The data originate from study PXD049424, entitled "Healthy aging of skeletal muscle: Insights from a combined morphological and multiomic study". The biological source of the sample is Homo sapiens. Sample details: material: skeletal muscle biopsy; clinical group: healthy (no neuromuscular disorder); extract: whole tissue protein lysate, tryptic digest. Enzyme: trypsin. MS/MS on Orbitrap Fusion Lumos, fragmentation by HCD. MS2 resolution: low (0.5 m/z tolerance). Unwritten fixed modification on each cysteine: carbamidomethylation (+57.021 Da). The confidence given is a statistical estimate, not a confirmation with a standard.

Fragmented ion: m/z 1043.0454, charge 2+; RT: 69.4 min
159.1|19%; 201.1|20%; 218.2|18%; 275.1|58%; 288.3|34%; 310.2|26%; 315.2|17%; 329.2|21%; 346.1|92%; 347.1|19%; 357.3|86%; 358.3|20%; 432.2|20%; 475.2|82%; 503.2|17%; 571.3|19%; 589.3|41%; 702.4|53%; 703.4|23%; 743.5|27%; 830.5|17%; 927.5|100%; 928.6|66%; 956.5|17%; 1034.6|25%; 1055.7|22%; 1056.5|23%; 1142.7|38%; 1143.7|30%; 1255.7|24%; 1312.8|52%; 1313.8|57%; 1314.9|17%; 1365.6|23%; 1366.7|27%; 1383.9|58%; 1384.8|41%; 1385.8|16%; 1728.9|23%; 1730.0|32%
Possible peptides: {"[+27.9949]-VFAENLAGLSKPSPSSDPIK": "90%"}
Molecular formula: C93H149N23O31; Precursor mass error: -1.3 ppm; Matched intensity: 70%; Organism: Homo sapiens; Neutral mass: 2084.076 Da; Order taken from the database: V1-F2, G8-L9, P12-S13, P14-D17, P18-K20
Explained peaks: 275.1 is b2 | 329.2 is b3-NH3 | 346.1 is b3 | 357.3 is y3 | 358.3 is y3 iso1 | 475.2 is b4 | 571.3 is b5-H2O | 589.3 is b5 | 702.4 is b6 | 703.4 is b6 iso1 | 743.5 is y7 | 830.5 is y8 or b8 | 927.5 is y9 | 928.6 is y9 iso1 | 1055.7 is y10 | 1142.7 is y11 | 1143.7 is y11 iso1 | 1255.7 is y12 or b12 | 1312.8 is y13 | 1383.9 is y14 | 1384.8 is y14 iso1 | 1728.9 is b17